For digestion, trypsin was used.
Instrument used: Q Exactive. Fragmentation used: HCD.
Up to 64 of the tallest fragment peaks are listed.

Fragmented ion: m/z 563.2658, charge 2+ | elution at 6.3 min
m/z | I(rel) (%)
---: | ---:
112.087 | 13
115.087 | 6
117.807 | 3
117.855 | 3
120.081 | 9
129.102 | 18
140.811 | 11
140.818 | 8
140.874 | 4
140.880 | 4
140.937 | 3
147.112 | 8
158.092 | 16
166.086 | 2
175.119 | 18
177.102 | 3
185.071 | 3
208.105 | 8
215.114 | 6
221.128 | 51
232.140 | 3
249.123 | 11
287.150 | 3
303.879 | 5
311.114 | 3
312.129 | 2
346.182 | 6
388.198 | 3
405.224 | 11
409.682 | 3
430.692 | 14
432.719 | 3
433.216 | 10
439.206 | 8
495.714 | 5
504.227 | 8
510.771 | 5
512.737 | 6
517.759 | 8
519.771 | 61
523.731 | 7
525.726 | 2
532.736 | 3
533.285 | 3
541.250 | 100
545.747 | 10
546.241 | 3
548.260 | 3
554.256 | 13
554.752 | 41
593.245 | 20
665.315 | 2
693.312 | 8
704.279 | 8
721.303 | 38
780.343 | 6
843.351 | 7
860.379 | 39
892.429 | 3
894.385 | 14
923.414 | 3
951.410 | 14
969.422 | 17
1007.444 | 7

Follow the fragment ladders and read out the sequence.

From precursor m/z 563.2658 and charge 2+, the neutral mass comes to 1124.517 Da.

The y ions, taken from the C-terminus, build up from water plus a proton (19.018):
y1 175.119: +156.101 = R
y2 232.140: +57.021 = G
y3 346.182: +114.042 = N
y4 433.216: +87.034 = S
y5 593.245: +160.029 = C(+57.02)
y6 721.303: +128.058 = Q
Gap from the last y ion to MH+: 404.22 = a gap that this step does not resolve

b ladder from the N-terminus, baseline proton = 1.007:
b2 249.123: +248.116 = a mass that would fit F + T
b3 405.224: +156.101 = R
b4 533.285: +128.061 = Q
b5 693.312: +160.027 = C(+57.02)
b6 780.343: +87.031 = S
b7 894.385: +114.042 = N
b8 951.410: +57.025 = G
Taking water and the last b ion from MH+ leaves 156.10 = R

Partial sequence: [gap 248.116]RQC[Carbamidomethyl]SNGR.

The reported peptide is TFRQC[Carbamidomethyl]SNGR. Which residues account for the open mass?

Gap 248.116 -> TF (248.116)
The peptide's calculated mass is 1124.515 Da.

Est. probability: 99%
Peak labels: 221.128 a2; 554.752 precursor-NH3²⁺; 860.379 y7-NH3; 721.303 y6; 593.245 y5; 175.119 y1; 158.092 y1-NH3; 430.692 y7-NH3²⁺; 894.385 b7; 951.410 b8; 112.087 imm(R-NH3); 554.256 precursor-H2O²⁺; 405.224 b3; 249.123 b2; 433.216 y4; 120.081 imm(F); 693.312 b5; 504.227 y8-NH3²⁺; 704.279 y6-NH3; 439.206 y7²⁺; 208.105 y4-H2O²⁺; 1007.444 y8-NH3; 215.114 y2-NH3; 780.343 b6; 512.737 y8²⁺; 346.182 y3; 232.140 y2; 388.198 b3-NH3; 533.285 b4; 923.414 a8; 665.315 a5